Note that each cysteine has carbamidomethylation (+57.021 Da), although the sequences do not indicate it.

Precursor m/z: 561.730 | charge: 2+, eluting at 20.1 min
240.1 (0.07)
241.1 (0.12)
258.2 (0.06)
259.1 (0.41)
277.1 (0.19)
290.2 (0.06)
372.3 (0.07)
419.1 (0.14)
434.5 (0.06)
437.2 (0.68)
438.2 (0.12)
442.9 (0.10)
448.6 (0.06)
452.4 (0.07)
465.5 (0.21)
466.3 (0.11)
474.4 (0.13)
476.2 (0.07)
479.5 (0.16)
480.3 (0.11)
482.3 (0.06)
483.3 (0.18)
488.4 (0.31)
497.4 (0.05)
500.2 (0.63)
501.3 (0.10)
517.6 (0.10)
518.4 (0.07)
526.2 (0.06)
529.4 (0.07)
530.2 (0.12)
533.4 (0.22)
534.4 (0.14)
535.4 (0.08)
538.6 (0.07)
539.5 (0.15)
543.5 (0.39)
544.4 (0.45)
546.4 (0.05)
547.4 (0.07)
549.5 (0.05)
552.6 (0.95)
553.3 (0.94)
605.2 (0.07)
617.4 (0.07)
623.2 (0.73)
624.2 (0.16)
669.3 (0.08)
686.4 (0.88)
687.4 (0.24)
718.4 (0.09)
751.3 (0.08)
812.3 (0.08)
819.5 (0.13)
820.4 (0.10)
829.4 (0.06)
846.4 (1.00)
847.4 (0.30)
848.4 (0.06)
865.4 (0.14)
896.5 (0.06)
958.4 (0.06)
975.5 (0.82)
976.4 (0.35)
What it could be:
* KENQWCEE (prob. 0.99)
Molecular formula: C46H67N13O18S
Calculated mass: 1121.4448 Da
Share of listed intensity explained: 65%
Backbone bonds with an ion: 6 of 7
Observed mass: 1121.445 Da
Specificity: one end was not made by the enzyme
Order not shown by the fragments: K1-E2
Matched peaks:
240.1 (0.07) <b2-H2O>
241.1 (0.12) <b2-NH3>
258.2 (0.06) <b2>
259.1 (0.41) <y2-H2O>
277.1 (0.19) <y2>
290.2 (0.06) <unassigned>
372.3 (0.07) <b3>
419.1 (0.14) <y3-H2O>
434.5 (0.06) <unassigned>
437.2 (0.68) <y3>
438.2 (0.12) <y3 M+1>
442.9 (0.10) <unassigned>
448.6 (0.06) <unassigned>
452.4 (0.07) <unassigned>
465.5 (0.21) <unassigned>
466.3 (0.11) <unassigned>
474.4 (0.13) <unassigned>
476.2 (0.07) <unassigned>
479.5 (0.16) <unassigned>
480.3 (0.11) <unassigned>
482.3 (0.06) <b4-H2O>
483.3 (0.18) <b4-NH3>
488.4 (0.31) <b7^2>
497.4 (0.05) <unassigned>
500.2 (0.63) <b4>
501.3 (0.10) <b4 M+1>
517.6 (0.10) <unassigned>
518.4 (0.07) <unassigned>
526.2 (0.06) <unassigned>
529.4 (0.07) <unassigned>
530.2 (0.12) <unassigned>
533.4 (0.22) <unassigned>
534.4 (0.14) <unassigned>
535.4 (0.08) <unassigned>
538.6 (0.07) <unassigned>
539.5 (0.15) <unassigned>
543.5 (0.39) <unassigned>
544.4 (0.45) <unassigned>
546.4 (0.05) <unassigned>
547.4 (0.07) <unassigned>
549.5 (0.05) <unassigned>
552.6 (0.95) <precursor-H2O^2>
553.3 (0.94) <unassigned>
605.2 (0.07) <y4-H2O>
617.4 (0.07) <unassigned>
623.2 (0.73) <y4>
624.2 (0.16) <y4 M+1>
669.3 (0.08) <b5-NH3>
686.4 (0.88) <b5>
687.4 (0.24) <b5 M+1>
718.4 (0.09) <unassigned>
751.3 (0.08) <y5>
812.3 (0.08) <unassigned>
819.5 (0.13) <unassigned>
820.4 (0.10) <unassigned>
829.4 (0.06) <b6-NH3>
846.4 (1.00) <b6>
847.4 (0.30) <b6 M+1>
848.4 (0.06) <unassigned>
865.4 (0.14) <y6>
896.5 (0.06) <unassigned>
958.4 (0.06) <b7-NH3>
975.5 (0.82) <b7>
976.4 (0.35) <b7 M+1>

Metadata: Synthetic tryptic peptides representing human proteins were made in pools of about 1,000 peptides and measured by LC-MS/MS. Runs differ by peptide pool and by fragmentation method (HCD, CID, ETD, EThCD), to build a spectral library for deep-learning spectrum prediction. The instrument in this experiment was Orbitrap Fusion ETD; ions were fragmented by CID. Fragments were measured at unit resolution, so match them within 0.5 m/z. Material: synthetic peptides.